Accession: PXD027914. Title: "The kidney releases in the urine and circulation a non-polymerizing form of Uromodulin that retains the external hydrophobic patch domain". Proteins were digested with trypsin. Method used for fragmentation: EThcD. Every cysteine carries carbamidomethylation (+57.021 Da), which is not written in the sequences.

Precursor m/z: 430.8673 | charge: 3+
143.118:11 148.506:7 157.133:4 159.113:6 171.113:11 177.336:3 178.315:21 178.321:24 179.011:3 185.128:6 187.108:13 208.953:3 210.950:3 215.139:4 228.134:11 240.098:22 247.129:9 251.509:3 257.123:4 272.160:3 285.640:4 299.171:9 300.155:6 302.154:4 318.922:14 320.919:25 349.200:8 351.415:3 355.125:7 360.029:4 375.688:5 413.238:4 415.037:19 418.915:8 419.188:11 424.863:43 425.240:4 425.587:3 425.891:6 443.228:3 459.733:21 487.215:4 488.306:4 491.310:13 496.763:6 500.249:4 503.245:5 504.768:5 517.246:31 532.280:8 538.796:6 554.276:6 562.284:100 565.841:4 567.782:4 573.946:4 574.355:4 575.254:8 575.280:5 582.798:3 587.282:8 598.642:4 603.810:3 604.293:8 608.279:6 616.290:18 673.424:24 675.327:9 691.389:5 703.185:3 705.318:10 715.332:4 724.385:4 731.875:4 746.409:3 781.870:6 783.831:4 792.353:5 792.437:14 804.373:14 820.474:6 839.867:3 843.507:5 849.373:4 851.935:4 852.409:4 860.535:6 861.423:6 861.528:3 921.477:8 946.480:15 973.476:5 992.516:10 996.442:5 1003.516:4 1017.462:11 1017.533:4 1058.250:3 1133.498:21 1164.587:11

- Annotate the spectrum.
  - 302.154: y5++
- 375.688: y6++
- 459.733: y8++
- 517.246: y9++
- 443.228: z3
- 500.249: z4
- 587.282: z5
- 1017.462: z9
- 487.215: c4
- 705.318: c6
- 792.353: c7
- 849.373: c8
- 996.442: c9
- 1133.498: c10
- 804.373: y7-NH3
- 240.098: b2-H2O
- 355.125: b3-H2O
- 424.863: precursor-H2O+++

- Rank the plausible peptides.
    EQDPAFSGFHR | high

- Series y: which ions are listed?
  y5, y6, y8 and y9.